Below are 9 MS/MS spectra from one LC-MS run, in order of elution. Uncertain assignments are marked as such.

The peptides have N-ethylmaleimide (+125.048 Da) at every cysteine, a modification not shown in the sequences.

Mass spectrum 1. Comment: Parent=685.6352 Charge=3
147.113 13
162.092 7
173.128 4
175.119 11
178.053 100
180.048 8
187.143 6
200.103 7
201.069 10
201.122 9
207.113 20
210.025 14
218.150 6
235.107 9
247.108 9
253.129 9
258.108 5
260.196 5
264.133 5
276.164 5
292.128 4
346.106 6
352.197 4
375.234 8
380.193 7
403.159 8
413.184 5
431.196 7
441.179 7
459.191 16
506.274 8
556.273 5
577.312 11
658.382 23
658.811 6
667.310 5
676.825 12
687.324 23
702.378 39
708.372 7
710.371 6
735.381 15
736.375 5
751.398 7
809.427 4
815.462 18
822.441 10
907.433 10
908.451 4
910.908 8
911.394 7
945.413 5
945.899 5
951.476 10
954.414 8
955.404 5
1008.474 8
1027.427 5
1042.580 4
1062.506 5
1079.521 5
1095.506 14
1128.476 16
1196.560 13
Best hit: FSCTSAHTSTGDGTAMVTR
Certainty: 99%
Ion assignments: 175.119 is y1+, 276.164 is y2+, 375.234 is y3+, 506.274 is y4+, 577.312 is y5+, 735.381 is y7+, 907.433 is y9+, 1008.474 is y10+, 1095.506 is y11+, 1196.560 is y12+, 667.310 is y13++, 910.908 is y17++, 954.414 is y18++, 235.107 is b2+, 945.413 is y18-H2O++, 945.899 is y18-NH3++, 207.113 is a2+

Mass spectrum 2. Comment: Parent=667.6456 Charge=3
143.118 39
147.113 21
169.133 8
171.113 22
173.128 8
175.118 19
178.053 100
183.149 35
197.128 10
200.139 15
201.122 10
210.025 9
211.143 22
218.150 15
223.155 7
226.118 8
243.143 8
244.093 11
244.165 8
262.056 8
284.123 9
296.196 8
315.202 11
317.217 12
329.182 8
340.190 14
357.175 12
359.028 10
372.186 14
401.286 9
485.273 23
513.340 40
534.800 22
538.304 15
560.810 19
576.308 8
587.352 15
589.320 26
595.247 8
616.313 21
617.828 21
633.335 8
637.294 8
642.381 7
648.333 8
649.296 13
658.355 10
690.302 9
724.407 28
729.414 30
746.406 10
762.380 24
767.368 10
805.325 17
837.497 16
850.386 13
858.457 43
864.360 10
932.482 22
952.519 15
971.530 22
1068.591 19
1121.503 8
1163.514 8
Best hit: KGADIMYTGTVDCW(+31.99)RK
Certainty: 30%
Runners-up: something unlisted (confidence 70%)
Ion assignments: 147.113 is y1+, 864.360 is y5+, 1121.503 is y8+, 372.186 is b4+, 485.273 is b5+, 243.143 is b5++, 616.313 is b6+

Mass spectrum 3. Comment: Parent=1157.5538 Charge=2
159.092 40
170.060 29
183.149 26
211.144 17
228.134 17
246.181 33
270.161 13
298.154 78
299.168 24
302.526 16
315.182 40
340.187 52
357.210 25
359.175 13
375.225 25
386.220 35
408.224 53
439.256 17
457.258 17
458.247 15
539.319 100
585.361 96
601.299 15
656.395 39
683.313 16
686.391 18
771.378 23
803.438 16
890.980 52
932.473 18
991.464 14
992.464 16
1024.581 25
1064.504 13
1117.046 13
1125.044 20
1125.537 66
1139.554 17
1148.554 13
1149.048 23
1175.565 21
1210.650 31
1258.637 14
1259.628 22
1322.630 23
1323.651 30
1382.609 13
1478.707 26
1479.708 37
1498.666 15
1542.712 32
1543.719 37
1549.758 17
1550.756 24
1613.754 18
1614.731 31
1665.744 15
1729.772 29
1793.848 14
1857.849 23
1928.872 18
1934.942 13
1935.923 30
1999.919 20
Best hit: WKAANEAGYFNEEM(+15.99)APIEVK picked at isotope +1
Certainty: 95%
Runners-up: WKAAN(+0.98)EAGYFNEEM(+15.99)APIEVK (confidence 5%)
A deamidated peptide is hard to tell from a heavier isotope of the unmodified one.
Ion assignments, assuming the first: 246.181 is y2+, 375.225 is y3+, 585.361 is y5+, 656.395 is y6+, 803.438 is y7+, 932.473 is y8+, 1175.565 is y10+, 1322.630 is y11+, 1542.712 is y13+, 1613.754 is y14+, 315.182 is b2+, 386.220 is b3+, 457.258 is b4+, 771.378 is b7+, 991.464 is b9+, 357.210 is y3-H2O+, 1258.637 is y11-CH4SO+, 1549.758 is y14-CH4SO+, 298.154 is b2-NH3+, 683.313 is b6-NH3+, 1125.044 is precursor-CH4SO++, 340.187 is internal PIE, 439.256 is internal PIEV, 159.092 is immonium W, 992.464 is b9+ iso1, 1125.537 is precursor-CH4SO++ iso1, 1543.719 is y13+ iso1, 1550.756 is y14-CH4SO+ iso1

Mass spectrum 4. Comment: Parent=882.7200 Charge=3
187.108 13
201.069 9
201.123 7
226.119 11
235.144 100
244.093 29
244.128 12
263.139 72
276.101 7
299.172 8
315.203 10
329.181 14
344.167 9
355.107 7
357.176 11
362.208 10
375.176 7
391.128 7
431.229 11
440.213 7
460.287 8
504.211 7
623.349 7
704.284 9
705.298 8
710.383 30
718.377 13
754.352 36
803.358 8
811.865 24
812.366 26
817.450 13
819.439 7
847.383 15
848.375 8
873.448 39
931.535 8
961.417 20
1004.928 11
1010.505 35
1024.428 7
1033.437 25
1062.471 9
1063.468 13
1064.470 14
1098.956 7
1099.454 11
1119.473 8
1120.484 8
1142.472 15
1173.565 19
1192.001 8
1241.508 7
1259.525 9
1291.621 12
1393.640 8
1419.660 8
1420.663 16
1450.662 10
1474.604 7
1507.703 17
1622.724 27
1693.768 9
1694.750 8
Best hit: YVVSMGSCAN(+0.98)GGGYYHYSYSVVR picked at isotope +1
Certainty: 90%
Ion assignments: 460.287 is y4+, 623.349 is y5+, 710.383 is y6+, 873.448 is y7+, 1010.505 is y8+, 1173.565 is y9+, 1393.640 is y11+, 1450.662 is y12+, 1507.703 is y13+, 754.352 is y13++, 1622.724 is y14+, 811.865 is y14++, 1693.768 is y15+, 847.383 is y15++, 961.417 is y16++, 1004.928 is y17++, 1033.437 is y18++, 1098.956 is y19++, 1142.472 is y20++, 1192.001 is y21++, 263.139 is b2+, 362.208 is b3+, 803.358 is y14-NH3++, 1024.428 is y18-H2O++, 431.229 is b4-H2O+, 235.144 is a2+, 187.108 is internal VS, 244.093 is internal AN(+0.98)G, 276.101 is internal SMG, 812.366 is y14++ iso1, 1099.454 is y19++ iso1

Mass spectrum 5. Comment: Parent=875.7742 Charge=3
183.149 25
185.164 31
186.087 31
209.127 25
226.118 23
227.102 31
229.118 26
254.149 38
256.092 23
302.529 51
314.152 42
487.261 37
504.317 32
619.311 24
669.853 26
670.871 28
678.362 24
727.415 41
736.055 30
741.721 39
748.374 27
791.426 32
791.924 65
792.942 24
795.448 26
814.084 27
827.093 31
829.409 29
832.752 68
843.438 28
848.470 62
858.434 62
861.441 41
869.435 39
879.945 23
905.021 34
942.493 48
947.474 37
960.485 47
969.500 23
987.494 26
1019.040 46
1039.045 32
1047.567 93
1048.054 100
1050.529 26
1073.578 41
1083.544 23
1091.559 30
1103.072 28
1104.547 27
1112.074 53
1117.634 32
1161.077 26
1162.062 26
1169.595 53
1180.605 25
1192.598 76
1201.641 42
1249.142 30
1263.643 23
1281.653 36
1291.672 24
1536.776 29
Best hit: GAGTDEGCLIEILASRNPEEIRR picked at isotope +1
Certainty: 90%
Ion assignments: 670.871 is y11++, 727.415 is y12++, 791.924 is y13++, 848.470 is y14++, 905.021 is y15++, 1019.040 is y16++, 1047.567 is y17++, 1112.074 is y18++, 1169.595 is y19++, 832.752 is y21+++, 186.087 is b3+, 1039.045 is y17-NH3++, 1103.072 is y18-H2O++, 1161.077 is y19-NH3++, 869.435 is precursor-H2O+++

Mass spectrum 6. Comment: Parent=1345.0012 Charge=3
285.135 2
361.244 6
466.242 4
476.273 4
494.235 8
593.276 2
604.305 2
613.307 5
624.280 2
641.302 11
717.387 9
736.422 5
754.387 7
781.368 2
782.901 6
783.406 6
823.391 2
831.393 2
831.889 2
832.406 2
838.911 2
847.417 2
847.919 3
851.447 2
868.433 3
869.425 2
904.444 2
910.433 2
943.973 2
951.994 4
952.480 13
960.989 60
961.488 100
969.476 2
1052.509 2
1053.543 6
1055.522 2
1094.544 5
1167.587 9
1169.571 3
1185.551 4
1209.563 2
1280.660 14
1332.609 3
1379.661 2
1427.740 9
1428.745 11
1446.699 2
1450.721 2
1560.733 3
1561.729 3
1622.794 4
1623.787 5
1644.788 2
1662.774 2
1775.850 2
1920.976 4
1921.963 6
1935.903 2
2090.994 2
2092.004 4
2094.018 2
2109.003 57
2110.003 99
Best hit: no confident match

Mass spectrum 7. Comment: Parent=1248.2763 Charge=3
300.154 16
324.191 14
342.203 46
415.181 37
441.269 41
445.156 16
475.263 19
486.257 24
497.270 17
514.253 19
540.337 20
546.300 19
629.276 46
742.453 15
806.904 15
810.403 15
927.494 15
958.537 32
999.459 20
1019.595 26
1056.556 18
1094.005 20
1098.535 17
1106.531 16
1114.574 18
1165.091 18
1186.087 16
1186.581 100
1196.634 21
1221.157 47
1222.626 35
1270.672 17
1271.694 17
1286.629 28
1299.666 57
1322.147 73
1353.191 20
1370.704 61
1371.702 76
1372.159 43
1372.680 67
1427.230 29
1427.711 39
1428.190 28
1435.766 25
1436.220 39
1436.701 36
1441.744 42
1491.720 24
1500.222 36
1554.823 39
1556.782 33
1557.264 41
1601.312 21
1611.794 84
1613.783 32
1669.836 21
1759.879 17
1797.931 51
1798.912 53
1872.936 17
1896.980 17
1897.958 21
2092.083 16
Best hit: LADDVDLEQVANETHGHVGADLAALCSEAALQAIR picked at isotope +2
Certainty: 99%
Ion assignments: 742.453 is y7+, 958.537 is y9+, 1186.581 is y10+, 1299.666 is y11+, 1370.704 is y12+, 1441.744 is y13+, 1554.823 is y14+, 1669.836 is y15+, 1797.931 is y17+, 1896.980 is y18+, 1114.574 is y21++, 1165.091 is y22++, 1286.629 is y24++, 1322.147 is y25++, 1371.702 is y26++, 1500.222 is y28++, 1556.782 is y29++, 300.154 is b3+, 415.181 is b4+, 514.253 is b5+, 629.276 is b6+, 999.459 is b9+, 1098.535 is b10+, 1094.005 is b21++, 1491.720 is y28-NH3++, 486.257 is a5+, 445.156 is internal DDVD

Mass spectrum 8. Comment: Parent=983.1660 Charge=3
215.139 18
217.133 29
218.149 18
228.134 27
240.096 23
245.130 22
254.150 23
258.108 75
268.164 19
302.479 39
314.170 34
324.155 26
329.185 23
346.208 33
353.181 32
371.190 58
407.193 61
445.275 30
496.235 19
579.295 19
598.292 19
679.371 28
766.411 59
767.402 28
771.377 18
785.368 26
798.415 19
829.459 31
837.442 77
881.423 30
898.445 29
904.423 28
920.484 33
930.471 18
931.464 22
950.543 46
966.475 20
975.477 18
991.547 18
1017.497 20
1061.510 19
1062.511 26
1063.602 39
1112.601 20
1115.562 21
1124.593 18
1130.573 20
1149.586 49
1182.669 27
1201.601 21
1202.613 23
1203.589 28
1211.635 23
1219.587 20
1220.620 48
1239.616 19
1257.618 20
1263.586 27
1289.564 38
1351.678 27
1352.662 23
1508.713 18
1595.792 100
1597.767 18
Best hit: EAILNDEIYCPPETAVLLASYAVQAK picked at isotope +1
Certainty: 99%
Ion assignments: 218.149 is y2+, 346.208 is y3+, 445.275 is y4+, 679.371 is y6+, 766.411 is y7+, 837.442 is y8+, 950.543 is y9+, 1063.602 is y10+, 829.459 is y16++, 1203.589 is y21++, 314.170 is b3+, 785.368 is b7+, 898.445 is b8+, 1061.510 is b9+, 1289.564 is b10+, 329.185 is y3-NH3+, 881.423 is b8-NH3+, 324.155 is internal PPE, 496.235 is internal PPETA, 1062.511 is b9+ iso1

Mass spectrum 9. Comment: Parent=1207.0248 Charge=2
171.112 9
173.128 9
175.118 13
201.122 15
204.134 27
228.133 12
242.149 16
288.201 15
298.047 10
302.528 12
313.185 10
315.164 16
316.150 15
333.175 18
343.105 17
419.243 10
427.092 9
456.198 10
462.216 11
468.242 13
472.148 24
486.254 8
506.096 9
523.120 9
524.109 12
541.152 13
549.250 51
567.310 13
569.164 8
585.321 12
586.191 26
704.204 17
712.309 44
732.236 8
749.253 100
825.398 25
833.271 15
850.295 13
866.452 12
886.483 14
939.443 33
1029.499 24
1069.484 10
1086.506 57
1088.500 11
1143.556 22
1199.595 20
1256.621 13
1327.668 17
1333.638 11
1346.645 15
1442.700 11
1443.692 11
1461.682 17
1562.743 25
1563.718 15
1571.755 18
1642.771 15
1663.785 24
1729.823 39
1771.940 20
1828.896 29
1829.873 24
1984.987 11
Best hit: CNENYTTDFIFNLYSEEGK picked at isotope +1
Certainty: 99%
Ion assignments: 204.134 is y2+, 333.175 is y3+, 462.216 is y4+, 549.250 is y5+, 712.309 is y6+, 825.398 is y7+, 939.443 is y8+, 1086.506 is y9+, 1199.595 is y10+, 1346.645 is y11+, 1461.682 is y12+, 1562.743 is y13+, 1663.785 is y14+, 343.105 is b2+, 472.148 is b3+, 586.191 is b4+, 749.253 is b5+, 850.295 is b6+, 315.164 is y3-H2O+, 316.150 is y3-NH3+, 1069.484 is y9-NH3+, 1443.692 is y12-H2O+, 569.164 is b4-NH3+, 732.236 is b5-NH3+, 833.271 is b6-NH3+, 228.133 is internal NL

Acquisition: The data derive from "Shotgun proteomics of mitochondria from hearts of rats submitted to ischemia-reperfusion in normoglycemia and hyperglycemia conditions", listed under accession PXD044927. organism=Rattus norvegicus. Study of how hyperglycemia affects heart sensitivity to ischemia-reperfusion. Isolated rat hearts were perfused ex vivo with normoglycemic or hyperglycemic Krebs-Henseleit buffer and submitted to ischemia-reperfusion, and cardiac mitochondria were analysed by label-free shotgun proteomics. Recorded for this sample: material: cardiac mitochondria; treatment: ex vivo ischemia-reperfusion; medium: hyperglycemic Krebs-Henseleit buffer. The proteins underwent trypsin digestion. The mass spectrometer used for acquisition was Q Exactive HF.